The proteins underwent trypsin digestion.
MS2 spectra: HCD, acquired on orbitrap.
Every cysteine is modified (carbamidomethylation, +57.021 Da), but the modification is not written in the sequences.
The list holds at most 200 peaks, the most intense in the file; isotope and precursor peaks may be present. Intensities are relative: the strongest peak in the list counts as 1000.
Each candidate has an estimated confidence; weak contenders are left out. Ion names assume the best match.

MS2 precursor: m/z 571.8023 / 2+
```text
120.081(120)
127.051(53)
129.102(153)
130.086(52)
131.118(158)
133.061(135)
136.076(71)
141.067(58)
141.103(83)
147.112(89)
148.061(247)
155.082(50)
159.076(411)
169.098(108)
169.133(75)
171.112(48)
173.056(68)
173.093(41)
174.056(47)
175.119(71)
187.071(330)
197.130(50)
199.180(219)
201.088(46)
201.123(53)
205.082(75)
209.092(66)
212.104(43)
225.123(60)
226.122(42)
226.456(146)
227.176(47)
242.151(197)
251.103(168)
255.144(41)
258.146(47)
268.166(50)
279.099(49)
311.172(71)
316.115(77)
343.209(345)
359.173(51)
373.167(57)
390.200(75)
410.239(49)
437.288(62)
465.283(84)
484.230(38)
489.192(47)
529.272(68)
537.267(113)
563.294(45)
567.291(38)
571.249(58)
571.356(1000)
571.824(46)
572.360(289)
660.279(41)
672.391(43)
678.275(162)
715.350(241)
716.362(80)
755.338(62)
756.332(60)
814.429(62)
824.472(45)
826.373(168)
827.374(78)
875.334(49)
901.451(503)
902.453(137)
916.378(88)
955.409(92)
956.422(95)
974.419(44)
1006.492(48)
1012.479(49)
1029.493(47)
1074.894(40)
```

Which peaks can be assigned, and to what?
* 175.119 = y(1) +R
* 343.209 = y(3) +PA
* 529.272 = y(5) +AD
* 715.350 = y(6) +W
* 901.451 = y(8) +SV
* 242.151 = b(2) +IQ
* 1012.479 = y(9)-NH3
* 225.123 = b(2)-NH3
* 311.172 = b(3)-H2O
* 410.239 = b(4)-H2O
* 902.453 = y(8)+i

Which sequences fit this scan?
1) IQSVWADPAR (confident, 99%)

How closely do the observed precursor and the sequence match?
The computed m/z is 571.8013; the error is therefore +1.8 ppm.

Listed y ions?
y1, y3, y5, y6 and y8.

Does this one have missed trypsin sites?
The peptide contains none.

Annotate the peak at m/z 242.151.
The peak at m/z 242.151 comes from b(2), that is, the first 2 residues (IQ), charge 1+.